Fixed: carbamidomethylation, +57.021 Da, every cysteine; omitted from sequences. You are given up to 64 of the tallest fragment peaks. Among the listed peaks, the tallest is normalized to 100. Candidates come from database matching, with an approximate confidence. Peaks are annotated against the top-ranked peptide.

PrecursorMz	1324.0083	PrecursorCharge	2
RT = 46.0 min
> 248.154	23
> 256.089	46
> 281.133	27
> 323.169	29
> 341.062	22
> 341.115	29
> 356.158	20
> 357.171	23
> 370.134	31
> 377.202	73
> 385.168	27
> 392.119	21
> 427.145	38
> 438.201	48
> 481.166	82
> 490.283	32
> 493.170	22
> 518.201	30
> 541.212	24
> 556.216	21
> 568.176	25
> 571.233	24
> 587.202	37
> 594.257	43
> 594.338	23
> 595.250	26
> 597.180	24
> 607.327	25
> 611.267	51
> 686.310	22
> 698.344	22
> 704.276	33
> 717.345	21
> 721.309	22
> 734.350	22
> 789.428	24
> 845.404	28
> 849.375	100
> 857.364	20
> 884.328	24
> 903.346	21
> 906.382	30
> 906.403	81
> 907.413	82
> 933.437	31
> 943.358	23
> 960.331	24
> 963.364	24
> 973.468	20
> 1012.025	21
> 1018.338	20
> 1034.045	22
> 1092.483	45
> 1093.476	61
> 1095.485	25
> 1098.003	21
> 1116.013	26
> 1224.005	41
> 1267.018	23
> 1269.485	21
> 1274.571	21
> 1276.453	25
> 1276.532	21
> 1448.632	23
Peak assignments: 248.154 (y2), 370.134 (b4-H3PO4), 377.202 (y3), 490.283 (y4), 611.267 (b7-H3PO4), 734.350 (y6), 849.375 (y7), 906.403 (y8), 907.413 (y8 13C), 1092.483 (y9), 1093.476 (y9 13C)
Proposed peptide: NAS[+79.9663]DGALMDDNQNEWGDEDLETK
Assignment confidence: strong
Could also be: -
Precursor mass error: -1.7 ppm; Bond coverage: 7 of 22; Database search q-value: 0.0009; Protein: Neurogenic locus notch homolog protein 1 (NOTCH1, P46531); Location: 1799-1821; Organism: Homo sapiens; Order taken from the database: N1-E14, E18-D19, T22-K23

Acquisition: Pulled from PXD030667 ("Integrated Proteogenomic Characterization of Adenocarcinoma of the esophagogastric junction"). Taxonomy: Homo sapiens. Proteolysis: trypsin. Instrument | autoflex.